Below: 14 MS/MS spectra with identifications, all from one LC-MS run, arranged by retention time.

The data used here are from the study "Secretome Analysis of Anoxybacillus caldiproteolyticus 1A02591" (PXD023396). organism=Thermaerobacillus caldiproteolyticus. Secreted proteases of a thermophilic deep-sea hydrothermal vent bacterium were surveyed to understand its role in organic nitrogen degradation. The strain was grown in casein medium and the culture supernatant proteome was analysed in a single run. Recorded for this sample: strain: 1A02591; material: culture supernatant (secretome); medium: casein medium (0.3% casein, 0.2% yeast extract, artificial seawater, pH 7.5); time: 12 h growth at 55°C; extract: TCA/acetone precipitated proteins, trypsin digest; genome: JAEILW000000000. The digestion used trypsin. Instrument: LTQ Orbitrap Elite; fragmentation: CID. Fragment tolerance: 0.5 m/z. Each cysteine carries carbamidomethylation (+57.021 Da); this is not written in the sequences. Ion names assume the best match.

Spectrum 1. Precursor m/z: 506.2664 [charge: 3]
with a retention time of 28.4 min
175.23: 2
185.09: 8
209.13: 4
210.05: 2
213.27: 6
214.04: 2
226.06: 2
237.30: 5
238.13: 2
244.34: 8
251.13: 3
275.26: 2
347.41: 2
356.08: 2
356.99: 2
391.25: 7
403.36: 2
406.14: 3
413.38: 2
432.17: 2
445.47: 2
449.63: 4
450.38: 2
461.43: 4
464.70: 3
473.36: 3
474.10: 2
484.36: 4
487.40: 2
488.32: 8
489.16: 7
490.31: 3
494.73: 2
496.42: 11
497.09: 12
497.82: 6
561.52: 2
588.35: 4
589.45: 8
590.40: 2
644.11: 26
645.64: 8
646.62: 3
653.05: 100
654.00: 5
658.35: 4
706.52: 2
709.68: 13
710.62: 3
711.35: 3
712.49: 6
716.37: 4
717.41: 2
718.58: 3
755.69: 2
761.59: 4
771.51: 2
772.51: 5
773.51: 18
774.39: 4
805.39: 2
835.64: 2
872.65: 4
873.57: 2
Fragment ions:
* 461.43 = y4
* 589.45 = y5 +Q
* 718.58 = y6 +E
* 653.05 = y11 2+
* 709.68 = y12 2+ +I
* 213.27 = b2 +VI
* 712.49 = b6
* 644.11 = y11-H2O 2+
* 590.40 = y5 13C
Candidate: VIEKELSEQDQAK
Match confidence: secure, 99%
Intensity explained: 44%
Bonds covered: 6 of 12
From protein: ATP synthase subunit b (atpF, A0A7W0BXY8)
Protein's organism: Thermaerobacillus caldiproteolyticus

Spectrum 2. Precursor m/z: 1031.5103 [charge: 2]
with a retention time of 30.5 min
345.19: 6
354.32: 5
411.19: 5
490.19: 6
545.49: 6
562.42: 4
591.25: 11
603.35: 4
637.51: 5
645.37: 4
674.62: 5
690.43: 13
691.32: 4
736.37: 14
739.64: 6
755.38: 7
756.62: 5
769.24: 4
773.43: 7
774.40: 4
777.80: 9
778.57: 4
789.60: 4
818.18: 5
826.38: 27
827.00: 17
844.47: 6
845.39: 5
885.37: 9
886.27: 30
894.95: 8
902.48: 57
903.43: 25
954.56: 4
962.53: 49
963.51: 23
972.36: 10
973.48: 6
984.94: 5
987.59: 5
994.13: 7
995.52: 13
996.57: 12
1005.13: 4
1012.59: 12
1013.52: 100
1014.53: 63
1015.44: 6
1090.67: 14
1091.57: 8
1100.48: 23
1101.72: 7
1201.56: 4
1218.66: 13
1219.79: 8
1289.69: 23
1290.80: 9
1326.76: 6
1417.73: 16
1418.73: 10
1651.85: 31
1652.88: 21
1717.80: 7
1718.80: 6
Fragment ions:
* 345.19 = y3 +LRG
* 637.51 = y5 +YE
* 736.37 = y6 +V
* 962.53 = y8 +PE
* 1090.67 = y9 +K
* 1218.66 = y10 +Q
* 1289.69 = y11 +A
* 1417.73 = y12 +Q
* 777.80 = y13 2+ +H
* 1651.85 = y14 +P
* 894.95 = y15 2+ +H
* 411.19 = b4
* 773.43 = b7 +PHQ
* 844.47 = b8 +A
* 972.36 = b9 +Q
* 1100.48 = b10 +K
* 1326.76 = b12 +PE
* 1717.80 = b15 +VYE
* 1201.56 = y10-NH3
* 490.19 = b5-H2O
* 755.38 = b7-H2O
* 826.38 = b8-H2O
* 954.56 = b9-H2O
* 774.40 = b7 13C
* 963.51 = y8 13C
* 973.48 = b9 13C
* 1091.57 = y9 13C
* 1219.79 = y10 13C
* 1290.80 = y11 13C
* 1418.73 = y12 13C
* 1652.88 = y14 13C
* 1718.80 = b15 13C
Candidate: GSEHPHQAQKPEVYELRG
Match confidence: secure, 99%
Intensity explained: 46%
Bonds covered: 11 of 17
From protein: Large ribosomal subunit protein uL13 (rplM, A0A7V9ZAG4)
Protein's organism: Thermaerobacillus caldiproteolyticus

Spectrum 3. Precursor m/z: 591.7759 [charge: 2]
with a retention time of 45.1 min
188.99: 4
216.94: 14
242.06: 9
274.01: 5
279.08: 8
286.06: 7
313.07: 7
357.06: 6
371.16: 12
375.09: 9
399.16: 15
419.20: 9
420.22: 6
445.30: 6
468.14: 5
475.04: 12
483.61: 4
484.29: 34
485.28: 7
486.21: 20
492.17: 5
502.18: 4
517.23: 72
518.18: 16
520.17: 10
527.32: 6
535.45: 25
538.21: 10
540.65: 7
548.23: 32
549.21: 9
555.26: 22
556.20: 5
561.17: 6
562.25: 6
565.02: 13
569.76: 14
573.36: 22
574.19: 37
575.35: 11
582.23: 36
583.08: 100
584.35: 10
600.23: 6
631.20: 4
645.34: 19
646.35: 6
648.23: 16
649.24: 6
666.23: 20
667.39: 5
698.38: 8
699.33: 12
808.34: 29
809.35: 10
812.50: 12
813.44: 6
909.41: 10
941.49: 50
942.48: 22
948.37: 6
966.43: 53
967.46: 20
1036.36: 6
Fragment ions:
* 420.22 = y3 +SWK
* 517.23 = y4 +P
* 645.34 = y5 +Q
* 808.34 = y6 +Y
* 909.41 = y7 +T
* 966.43 = y8 +G
* 483.61 = y8 2+
* 548.23 = y9 2+ +E
* 216.94 = b2 +SE
* 274.01 = b3 +G
* 375.09 = b4 +T
* 538.21 = b5 +Y
* 666.23 = b6 +Q
* 1036.36 = b9 +PSW
* 948.37 = y8-H2O
* 357.06 = b4-H2O
* 520.17 = b5-H2O
* 648.23 = b6-H2O
* 188.99 = a2
* 583.08 = p-H2O 2+
* 518.18 = y4 13C
* 646.35 = y5 13C
* 667.39 = b6 13C
* 809.35 = y6 13C
* 967.46 = y8 13C
Candidate: SEGTYQPSWK
Match confidence: secure, 99%
Intensity explained: 49%
Bonds covered: 8 of 9
From protein: Alpha-glucosidase (HNR31_001644, A0A7V9Z6L9)
Protein's organism: Thermaerobacillus caldiproteolyticus

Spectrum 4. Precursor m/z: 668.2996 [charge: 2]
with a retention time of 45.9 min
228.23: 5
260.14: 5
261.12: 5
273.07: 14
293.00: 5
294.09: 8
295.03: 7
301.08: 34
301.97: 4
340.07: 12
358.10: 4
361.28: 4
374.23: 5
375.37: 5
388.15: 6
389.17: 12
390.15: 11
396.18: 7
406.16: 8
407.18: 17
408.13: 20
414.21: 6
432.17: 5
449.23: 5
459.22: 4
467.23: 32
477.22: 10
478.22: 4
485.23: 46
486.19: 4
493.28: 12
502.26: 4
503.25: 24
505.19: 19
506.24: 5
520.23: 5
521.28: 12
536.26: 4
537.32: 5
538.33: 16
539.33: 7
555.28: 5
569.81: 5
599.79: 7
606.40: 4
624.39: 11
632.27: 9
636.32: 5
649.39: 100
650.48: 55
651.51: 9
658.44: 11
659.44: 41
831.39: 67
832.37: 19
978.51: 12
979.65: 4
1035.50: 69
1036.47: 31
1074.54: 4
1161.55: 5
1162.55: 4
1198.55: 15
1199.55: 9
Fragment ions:
* 389.17 = y3 +VDR
* 831.39 = y7
* 978.51 = y8 +F
* 1035.50 = y9 +G
* 1198.55 = y10 +Y
* 599.79 = y10 2+
* 301.08 = b2 +HY
* 358.10 = b3 +G
* 505.19 = b4 +F
* 1161.55 = b10
* 407.18 = y7-H2O 2+
* 340.07 = b3-H2O
* 477.22 = a4
* 273.07 = a2 or y2-NH3
* 659.44 = p-H2O 2+
* 506.24 = b4 13C
* 832.37 = y7 13C
* 979.65 = y8 13C
* 1036.47 = y9 13C
* 1162.55 = b10 13C
* 1199.55 = y10 13C
Candidate: HYGFPNCAVDR
Match confidence: secure, 99%
Intensity explained: 44%
Bonds covered: 6 of 10
From protein: Mannitol-1-phosphate 5-dehydrogenase (mtlD, A0A7V9Z8V6)
Protein's organism: Thermaerobacillus caldiproteolyticus

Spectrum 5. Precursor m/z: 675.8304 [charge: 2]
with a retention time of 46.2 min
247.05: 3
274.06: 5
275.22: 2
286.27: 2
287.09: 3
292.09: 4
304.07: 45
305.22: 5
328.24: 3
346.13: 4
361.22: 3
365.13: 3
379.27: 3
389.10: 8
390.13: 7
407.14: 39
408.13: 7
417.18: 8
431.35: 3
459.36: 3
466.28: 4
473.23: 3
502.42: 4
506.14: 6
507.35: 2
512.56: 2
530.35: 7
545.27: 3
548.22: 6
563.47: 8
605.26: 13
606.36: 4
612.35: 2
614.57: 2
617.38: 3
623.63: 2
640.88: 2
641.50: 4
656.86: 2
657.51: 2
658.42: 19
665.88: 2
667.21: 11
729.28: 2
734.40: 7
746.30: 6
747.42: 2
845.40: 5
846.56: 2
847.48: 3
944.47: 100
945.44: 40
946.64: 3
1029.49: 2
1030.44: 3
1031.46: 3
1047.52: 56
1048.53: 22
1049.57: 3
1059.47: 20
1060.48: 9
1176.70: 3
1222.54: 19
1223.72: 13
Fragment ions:
* 304.07 = y2 +ER
* 506.14 = y4 +SD
* 605.26 = y5 +V
* 734.40 = y6 +E
* 847.48 = y7 +L
* 944.47 = y8 +P
* 1059.47 = y9 +D
* 530.35 = y9 2+
* 1222.54 = y10 +Y
* 292.09 = b2 +KY
* 407.14 = b3 +D
* 617.38 = b5 +PL
* 746.30 = b6 +E
* 845.40 = b7 +V
* 1047.52 = b9 +SD
* 287.09 = y2-NH3
* 274.06 = b2-H2O
* 389.10 = b3-H2O
* 729.28 = b6-NH3
* 1029.49 = b9-H2O
* 1030.44 = b9-NH3
* 379.27 = a3
* 408.13 = b3 13C
* 606.36 = y5 13C
* 747.42 = b6 13C
* 846.56 = b7 13C
* 945.44 = y8 13C
* 1048.53 = b9 13C
* 1060.48 = y9 13C
* 1223.72 = y10 13C
Candidate: KYDPLEVSDER
Match confidence: secure, 99%
Intensity explained: 77%
Bonds covered: 8 of 10
From protein: Polyamine aminopropyltransferase (speE, A0A7W0BXX1)
Protein's organism: Thermaerobacillus caldiproteolyticus

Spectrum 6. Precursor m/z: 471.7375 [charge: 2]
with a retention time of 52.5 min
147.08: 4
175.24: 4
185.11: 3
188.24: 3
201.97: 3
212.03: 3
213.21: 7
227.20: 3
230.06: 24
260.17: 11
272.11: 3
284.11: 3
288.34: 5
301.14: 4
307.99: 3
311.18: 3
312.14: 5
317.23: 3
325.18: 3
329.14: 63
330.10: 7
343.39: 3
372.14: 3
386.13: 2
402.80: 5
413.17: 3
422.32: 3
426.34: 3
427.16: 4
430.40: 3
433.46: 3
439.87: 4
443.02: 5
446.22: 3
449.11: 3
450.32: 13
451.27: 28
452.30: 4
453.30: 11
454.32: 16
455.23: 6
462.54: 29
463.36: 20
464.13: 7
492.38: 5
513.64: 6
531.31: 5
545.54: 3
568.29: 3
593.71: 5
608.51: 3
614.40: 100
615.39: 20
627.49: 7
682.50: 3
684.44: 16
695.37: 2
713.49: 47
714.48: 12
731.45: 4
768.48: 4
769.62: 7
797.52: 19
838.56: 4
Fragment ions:
* 175.24 = y1 +R
* 288.34 = y2 +L
* 451.27 = y3 +Y
* 614.40 = y4 +Y
* 713.49 = y5 +V
* 230.06 = b2 +ND
* 329.14 = b3 +V
* 492.38 = b4 +Y
* 768.48 = b6 +YL
* 212.03 = b2-H2O
* 311.18 = b3-H2O
* 312.14 = b3-NH3
* 301.14 = a3
* 462.54 = p-H2O 2+
* 452.30 = y3 13C
* 615.39 = y4 13C
* 714.48 = y5 13C
Candidate: NDVYYLR
Match confidence: secure, 99%
Intensity explained: 58%
Bonds covered: 5 of 6
From protein: YugN-like family protein (HNR31_000886, A0A7W0BX24)
Protein's organism: Thermaerobacillus caldiproteolyticus

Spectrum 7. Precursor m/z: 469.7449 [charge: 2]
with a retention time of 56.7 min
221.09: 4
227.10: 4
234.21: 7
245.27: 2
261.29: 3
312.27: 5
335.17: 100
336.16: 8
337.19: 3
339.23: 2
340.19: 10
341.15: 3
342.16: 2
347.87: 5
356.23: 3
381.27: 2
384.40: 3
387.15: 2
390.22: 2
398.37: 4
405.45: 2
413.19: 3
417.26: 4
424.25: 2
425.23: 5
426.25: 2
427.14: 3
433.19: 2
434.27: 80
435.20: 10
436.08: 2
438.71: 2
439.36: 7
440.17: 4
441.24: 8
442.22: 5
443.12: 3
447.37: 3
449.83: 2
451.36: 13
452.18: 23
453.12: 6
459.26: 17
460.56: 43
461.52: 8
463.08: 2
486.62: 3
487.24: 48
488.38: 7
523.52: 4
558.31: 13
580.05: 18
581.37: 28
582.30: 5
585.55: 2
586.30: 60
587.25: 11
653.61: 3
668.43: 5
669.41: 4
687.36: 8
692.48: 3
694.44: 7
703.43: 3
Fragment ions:
* 234.21 = y2 +SK
* 335.17 = y3 +T
* 434.27 = y4 +V
* 581.37 = y5 +F
* 694.44 = y6 +L
* 417.26 = y4-NH3
* 227.10 = b2-H2O
* 340.19 = b3-H2O
* 487.24 = b4-H2O
* 586.30 = b5-H2O
* 687.36 = b6-H2O
* 460.56 = p-H2O 2+
* 435.20 = y4 13C
* 488.38 = b4-H2O 13C
* 582.30 = y5 13C
* 587.25 = b5-H2O 13C
Candidate: EDLFVTSK
Match confidence: secure, 99%
Intensity explained: 64%
Bonds covered: 5 of 7
From protein: Diketogulonate reductase-like aldo/keto reductase (HNR31_000002, A0A7W0BX61)
Protein's organism: Thermaerobacillus caldiproteolyticus

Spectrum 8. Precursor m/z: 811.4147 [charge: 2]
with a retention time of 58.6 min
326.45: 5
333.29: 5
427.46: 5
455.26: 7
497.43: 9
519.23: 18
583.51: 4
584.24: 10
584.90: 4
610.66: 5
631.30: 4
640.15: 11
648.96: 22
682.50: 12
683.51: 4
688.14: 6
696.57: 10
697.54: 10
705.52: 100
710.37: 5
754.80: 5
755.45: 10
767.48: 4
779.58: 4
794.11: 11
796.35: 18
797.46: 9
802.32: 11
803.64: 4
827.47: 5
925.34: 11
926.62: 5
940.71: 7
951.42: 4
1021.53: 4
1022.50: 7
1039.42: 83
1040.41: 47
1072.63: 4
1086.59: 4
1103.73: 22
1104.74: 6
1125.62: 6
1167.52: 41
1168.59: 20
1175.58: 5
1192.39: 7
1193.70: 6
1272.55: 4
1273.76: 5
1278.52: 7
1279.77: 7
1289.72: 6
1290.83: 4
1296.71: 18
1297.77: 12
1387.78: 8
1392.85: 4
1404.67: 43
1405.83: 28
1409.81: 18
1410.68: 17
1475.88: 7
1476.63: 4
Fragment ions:
* 333.29 = y3 +DAK
* 519.23 = y4 +W
* 682.50 = y5 +Y
* 796.35 = y6 +N
* 925.34 = y7 +E
* 1039.42 = y8 +N
* 1167.52 = y9 +K
* 584.24 = y9 2+
* 1296.71 = y10 +E
* 648.96 = y10 2+
* 1409.81 = y11 +L
* 705.52 = y11 2+
* 455.26 = b4
* 583.51 = b5 +K
* 697.54 = b6 +N
* 1103.73 = b9 +ENY
* 1289.72 = b10 +W
* 1404.67 = b11 +D
* 1475.88 = b12 +A
* 1021.53 = y8-H2O
* 1022.50 = y8-NH3
* 1278.52 = y10-H2O
* 696.57 = y11-H2O 2+
* 1086.59 = b9-NH3
* 1272.55 = b10-NH3
* 1387.78 = b11-NH3
* 427.46 = a4
* 802.32 = p-H2O 2+
* 683.51 = y5 13C
* 797.46 = y6 13C
* 1040.41 = y8 13C
* 1104.74 = b9 13C
* 1168.59 = y9 13C
* 1290.83 = b10 13C
* 1297.77 = y10 13C
* 1405.83 = b11 13C
* 1410.68 = y11 13C
Candidate: IVLEKNENYWDAK
Match confidence: secure, 99%
Intensity explained: 81%
Bonds covered: 11 of 12
From protein: Oligopeptide transport system substrate-binding protein (HNR31_001697, A0A7W0BXU7)
Protein's organism: Thermaerobacillus caldiproteolyticus

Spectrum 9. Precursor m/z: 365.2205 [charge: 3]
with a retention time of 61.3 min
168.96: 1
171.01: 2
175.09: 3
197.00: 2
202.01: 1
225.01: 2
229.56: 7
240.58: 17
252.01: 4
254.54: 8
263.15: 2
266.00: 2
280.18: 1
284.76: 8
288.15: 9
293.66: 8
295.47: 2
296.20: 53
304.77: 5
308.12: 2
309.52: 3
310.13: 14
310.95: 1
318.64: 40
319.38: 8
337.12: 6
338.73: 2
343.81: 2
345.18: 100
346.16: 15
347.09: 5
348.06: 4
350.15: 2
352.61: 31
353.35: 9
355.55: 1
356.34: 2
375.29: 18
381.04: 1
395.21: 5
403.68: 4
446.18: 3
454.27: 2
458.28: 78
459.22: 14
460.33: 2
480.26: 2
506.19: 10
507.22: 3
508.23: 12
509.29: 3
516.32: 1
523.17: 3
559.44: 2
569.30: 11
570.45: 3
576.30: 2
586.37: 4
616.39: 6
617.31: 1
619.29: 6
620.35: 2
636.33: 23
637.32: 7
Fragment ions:
* 175.09 = y1 +R
* 288.15 = y2 +I
* 345.18 = y3 +G
* 458.28 = y4 +I
* 586.37 = y5 +Q
* 293.66 = y5 2+
* 395.21 = b4
* 508.23 = b5 +I
* 636.33 = b6 +Q
* 318.64 = b6 2+
* 375.29 = b7 2+ +I
* 403.68 = b8 2+ +G
* 569.30 = y5-NH3
* 310.13 = b6-NH3 2+ or b6-H2O 2+
* 459.22 = y4 13C
* 509.29 = b5 13C
* 570.45 = y5-NH3 13C
* 637.32 = b6 13C
Candidate: GSHLIQIGIR
Match confidence: secure, 99%
Intensity explained: 58%
Bonds covered: 6 of 9
From protein: Formimidoylglutamase (HNR31_003452, A0A7V9Z9P5)
Protein's organism: Thermaerobacillus caldiproteolyticus

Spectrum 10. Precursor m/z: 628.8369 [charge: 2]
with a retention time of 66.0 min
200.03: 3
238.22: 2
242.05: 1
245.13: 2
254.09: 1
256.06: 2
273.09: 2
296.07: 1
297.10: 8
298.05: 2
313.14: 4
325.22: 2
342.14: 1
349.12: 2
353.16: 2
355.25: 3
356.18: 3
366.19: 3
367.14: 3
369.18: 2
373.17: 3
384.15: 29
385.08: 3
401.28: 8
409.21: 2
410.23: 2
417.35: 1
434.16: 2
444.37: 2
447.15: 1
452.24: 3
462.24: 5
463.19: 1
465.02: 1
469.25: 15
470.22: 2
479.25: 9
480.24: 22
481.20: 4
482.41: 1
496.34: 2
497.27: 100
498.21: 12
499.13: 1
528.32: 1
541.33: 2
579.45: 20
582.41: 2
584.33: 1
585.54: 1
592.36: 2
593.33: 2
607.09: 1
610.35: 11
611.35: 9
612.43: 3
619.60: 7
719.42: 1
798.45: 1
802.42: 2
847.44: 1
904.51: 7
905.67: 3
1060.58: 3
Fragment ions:
* 904.51 = y9
* 1060.58 = y11 +GV
* 579.45 = y12 2+ +P
* 905.67 = y9 13C
Candidate: VPGVGGAMELAQK
Match confidence: probable, 90%
Intensity explained: 9%
Bonds covered: 3 of 12
From protein: Acetate CoA/acetoacetate CoA-transferase beta subunit (HNR31_002250, A0A7V9Z7G2)
Protein's organism: Thermaerobacillus caldiproteolyticus

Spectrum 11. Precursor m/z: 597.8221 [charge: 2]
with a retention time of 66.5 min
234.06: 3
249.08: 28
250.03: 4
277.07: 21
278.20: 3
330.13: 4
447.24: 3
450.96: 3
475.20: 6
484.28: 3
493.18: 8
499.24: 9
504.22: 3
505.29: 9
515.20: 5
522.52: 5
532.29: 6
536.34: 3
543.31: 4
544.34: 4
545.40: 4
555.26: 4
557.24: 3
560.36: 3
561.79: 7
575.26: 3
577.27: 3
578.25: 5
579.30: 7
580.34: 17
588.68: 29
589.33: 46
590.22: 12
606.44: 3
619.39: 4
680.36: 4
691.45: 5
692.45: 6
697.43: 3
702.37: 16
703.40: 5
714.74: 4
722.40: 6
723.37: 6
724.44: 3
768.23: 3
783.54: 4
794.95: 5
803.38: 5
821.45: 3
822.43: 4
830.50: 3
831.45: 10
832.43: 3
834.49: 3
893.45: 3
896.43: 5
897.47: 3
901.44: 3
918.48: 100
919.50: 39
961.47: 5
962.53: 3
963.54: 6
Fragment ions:
* 234.06 = y2 +SK
* 532.29 = y5 +NAL
* 589.33 = y6 +G
* 702.37 = y7 +L
* 831.45 = y8 +E
* 918.48 = y9 +S
* 277.07 = b2 +YI
* 493.18 = b4 +SE
* 961.47 = b9
* 330.13 = y3-NH3
* 901.44 = y9-NH3
* 475.20 = b4-H2O
* 249.08 = a2
* 578.25 = a5
* 588.68 = p-H2O 2+
* 590.22 = y6 13C
* 703.40 = y7 13C
* 832.43 = y8 13C
* 919.50 = y9 13C
* 962.53 = b9 13C
Candidate: YISELGNALSK
Match confidence: secure, 99%
Intensity explained: 64%
Bonds covered: 6 of 10
From protein: Oligoribonuclease NrnB/cAMP/cGMP phosphodiesterase (DHH superfamily) (HNR31_002596, A0A7V9Z831)
Protein's organism: Thermaerobacillus caldiproteolyticus

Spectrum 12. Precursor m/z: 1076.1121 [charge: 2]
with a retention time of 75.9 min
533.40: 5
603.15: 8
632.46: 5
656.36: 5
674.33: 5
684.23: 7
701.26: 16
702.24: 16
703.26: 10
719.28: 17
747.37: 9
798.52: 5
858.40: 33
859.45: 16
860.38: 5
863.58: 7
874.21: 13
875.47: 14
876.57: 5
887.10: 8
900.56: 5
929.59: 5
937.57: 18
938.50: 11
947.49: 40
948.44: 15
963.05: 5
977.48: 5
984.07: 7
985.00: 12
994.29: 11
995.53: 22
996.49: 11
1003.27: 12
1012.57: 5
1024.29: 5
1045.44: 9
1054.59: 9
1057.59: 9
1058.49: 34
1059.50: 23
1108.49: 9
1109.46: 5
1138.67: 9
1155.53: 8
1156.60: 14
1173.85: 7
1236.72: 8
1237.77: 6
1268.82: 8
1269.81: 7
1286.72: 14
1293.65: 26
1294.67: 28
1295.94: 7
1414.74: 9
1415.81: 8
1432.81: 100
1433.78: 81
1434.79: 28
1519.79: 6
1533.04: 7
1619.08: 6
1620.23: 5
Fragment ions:
* 533.40 = y5
* 632.46 = y6 +V
* 858.40 = y8 +PE
* 995.53 = y9 +H
* 1108.49 = y10 +L
* 1236.72 = y11 +K
* 1432.81 = y13 +PV
* 874.21 = y16 2+ +TNV
* 984.07 = y18 2+ +GY
* 719.28 = b7
* 1156.60 = b11
* 1293.65 = b12 +H
* 1519.79 = b14 +PE
* 1003.27 = b19 2+
* 977.48 = y9-H2O
* 1414.74 = y13-H2O
* 603.15 = b6-NH3
* 701.26 = b7-H2O
* 702.24 = b7-NH3
* 1138.67 = b11-H2O
* 859.45 = y8 13C
* 996.49 = y9 13C
* 1109.46 = y10 13C
* 1237.77 = y11 13C
* 1415.81 = y13-H2O 13C
* 1433.78 = y13 13C
Candidate: ALGYTNVPVKLHPEVTATLK
Match confidence: secure, 99%
Intensity explained: 53%
Bonds covered: 10 of 19
From protein: Large ribosomal subunit protein bL9 (rplI, A0A7V9Z5B9)
Protein's organism: Thermaerobacillus caldiproteolyticus

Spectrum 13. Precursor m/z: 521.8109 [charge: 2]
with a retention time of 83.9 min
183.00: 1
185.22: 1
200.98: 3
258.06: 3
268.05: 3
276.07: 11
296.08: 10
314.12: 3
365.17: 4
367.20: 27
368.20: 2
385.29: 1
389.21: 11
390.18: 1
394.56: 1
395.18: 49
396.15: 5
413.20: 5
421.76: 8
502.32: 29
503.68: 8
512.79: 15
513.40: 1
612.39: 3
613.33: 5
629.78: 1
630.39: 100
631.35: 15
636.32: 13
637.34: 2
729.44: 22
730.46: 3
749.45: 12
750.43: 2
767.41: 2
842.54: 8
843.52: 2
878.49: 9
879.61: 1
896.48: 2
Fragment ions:
* 276.07 = y2 +EK
* 389.21 = y3 +L
* 502.32 = y4 +L
* 630.39 = y5 +Q
* 729.44 = y6 +V
* 365.17 = y6 2+
* 842.54 = y7 +L
* 421.76 = y7 2+
* 200.98 = b2 +EA
* 314.12 = b3 +L
* 413.20 = b4 +V
* 767.41 = b7 +QLL
* 258.06 = y2-H2O
* 612.39 = y5-H2O
* 613.33 = y5-NH3
* 296.08 = b3-H2O
* 395.18 = b4-H2O
* 636.32 = b6-H2O
* 749.45 = b7-H2O
* 878.49 = b8-H2O
* 512.79 = p-H2O 2+
* 390.18 = y3 13C
* 396.15 = b4-H2O 13C
* 631.35 = y5 13C
* 730.46 = y6 13C
* 843.52 = y7 13C
Candidate: EALVQLLEK
Match confidence: secure, 99%
Intensity explained: 86%
Bonds covered: 6 of 8
From protein: Thioredoxin (HNR31_000484, A0A7V9Z462)
Protein's organism: Thermaerobacillus caldiproteolyticus

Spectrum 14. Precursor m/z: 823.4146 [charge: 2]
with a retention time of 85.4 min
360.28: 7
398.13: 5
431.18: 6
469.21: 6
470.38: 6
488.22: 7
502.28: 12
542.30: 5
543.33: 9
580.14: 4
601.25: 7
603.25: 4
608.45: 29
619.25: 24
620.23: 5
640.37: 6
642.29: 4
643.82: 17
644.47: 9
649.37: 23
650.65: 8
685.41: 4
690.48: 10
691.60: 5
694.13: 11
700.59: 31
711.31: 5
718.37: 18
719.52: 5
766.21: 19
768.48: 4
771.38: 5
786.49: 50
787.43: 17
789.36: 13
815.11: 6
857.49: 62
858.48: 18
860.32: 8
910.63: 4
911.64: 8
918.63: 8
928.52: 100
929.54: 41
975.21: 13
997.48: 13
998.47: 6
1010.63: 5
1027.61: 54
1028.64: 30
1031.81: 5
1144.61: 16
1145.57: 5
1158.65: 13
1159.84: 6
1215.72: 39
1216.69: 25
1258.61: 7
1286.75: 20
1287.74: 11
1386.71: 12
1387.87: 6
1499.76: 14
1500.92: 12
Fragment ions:
* 502.28 = y4
* 649.37 = y5 +F
* 786.49 = y6 +H
* 857.49 = y7 +A
* 928.52 = y8 +A
* 1027.61 = y9 +V
* 1158.65 = y10 +M
* 1215.72 = y11 +G
* 608.45 = y11 2+
* 1286.75 = y12 +A
* 643.82 = y12 2+
* 700.59 = y13 2+ +L
* 766.21 = y14 2+ +M
* 360.28 = b3 +DML
* 431.18 = b4 +A
* 488.22 = b5 +G
* 619.25 = b6 +M
* 718.37 = b7 +V
* 789.36 = b8 +A
* 860.32 = b9 +A
* 997.48 = b10 +H
* 1144.61 = b11 +F
* 1258.61 = b12 +N
* 1386.71 = b13 +Q
* 694.13 = b13 2+
* 1499.76 = b14 +I
* 768.48 = y6-H2O
* 910.63 = y8-H2O
* 911.64 = y8-NH3
* 1010.63 = y9-NH3
* 601.25 = b6-H2O
* 771.38 = b8-H2O
* 620.23 = b6 13C
* 719.52 = b7 13C
* 787.43 = y6 13C
* 858.48 = y7 13C
* 929.54 = y8 13C
* 998.47 = b10 13C
* 1028.64 = y9 13C
* 1145.57 = b11 13C
* 1159.84 = y10 13C
* 1216.69 = y11 13C
* 1287.74 = y12 13C
* 1387.87 = b13 13C
* 1500.92 = b14 13C
Candidate: DMLAGMVAAHFNQIK
Match confidence: secure, 99%
Intensity explained: 87%
Bonds covered: 14 of 14
From protein: phosphoenolpyruvate--glycerone phosphotransferase (HNR31_002858, A0A7V9Z8K9)
Protein's organism: Thermaerobacillus caldiproteolyticus